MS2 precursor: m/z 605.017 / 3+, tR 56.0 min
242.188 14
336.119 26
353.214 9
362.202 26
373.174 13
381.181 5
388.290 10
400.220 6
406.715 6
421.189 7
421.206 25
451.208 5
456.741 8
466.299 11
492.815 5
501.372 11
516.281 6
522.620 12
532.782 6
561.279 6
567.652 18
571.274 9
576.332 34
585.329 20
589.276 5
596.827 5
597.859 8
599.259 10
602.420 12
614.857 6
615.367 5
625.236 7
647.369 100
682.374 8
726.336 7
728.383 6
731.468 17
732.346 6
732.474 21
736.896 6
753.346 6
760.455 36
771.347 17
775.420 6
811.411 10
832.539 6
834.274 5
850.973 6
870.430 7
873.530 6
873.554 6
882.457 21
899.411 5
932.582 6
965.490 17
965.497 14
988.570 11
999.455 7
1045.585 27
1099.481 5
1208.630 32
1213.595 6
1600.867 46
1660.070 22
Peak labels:
m/z 388.29: y3
m/z 466.30: y8^2
m/z 492.82: y9-H2O^2
m/z 501.37: y4
m/z 532.78: b10-H2O^2
m/z 585.33: b5
m/z 602.42: y5
m/z 614.86: y11^2
m/z 682.37: b6
m/z 728.38: y13-NH3^2
m/z 731.47: y6
m/z 736.90: y13^2
m/z 811.41: b7
m/z 882.46: b8
m/z 965.50: b9-H2O
m/z 1600.87: y14
Leading candidate: IVKEDPEATVETIIKK (prob. 99%)
Mods: none
Chemical formula: C81H141N19O27
Bond coverage: 10 of 15
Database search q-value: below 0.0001
From protein: Holliday junction branch migration complex subunit RuvA (ruvA, A0A1M6RDB3)
Position in protein: 173-188
Species: Flavobacterium johnsoniae
Residues whose order the peaks leave open: I1-V2, E4-D5, T9-V10, I14-K16
Likely interfering peptide: YGDLIATINTK, 2+, precursor 604.83. Ions: b3 336.12, y3 362.20, y5 576.33, y6 647.37, y7 760.46, y9 988.57, y10 1045.59

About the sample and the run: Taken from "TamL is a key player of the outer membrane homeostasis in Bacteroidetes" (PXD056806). Source species: Flavobacterium johnsoniae. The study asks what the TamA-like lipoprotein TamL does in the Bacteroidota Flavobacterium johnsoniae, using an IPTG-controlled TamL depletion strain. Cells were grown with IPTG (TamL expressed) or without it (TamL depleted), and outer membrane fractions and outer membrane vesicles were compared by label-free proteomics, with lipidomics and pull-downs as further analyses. Experimental condition: medium: CYE medium. enzyme=trypsin. The data come from timsTOF Pro.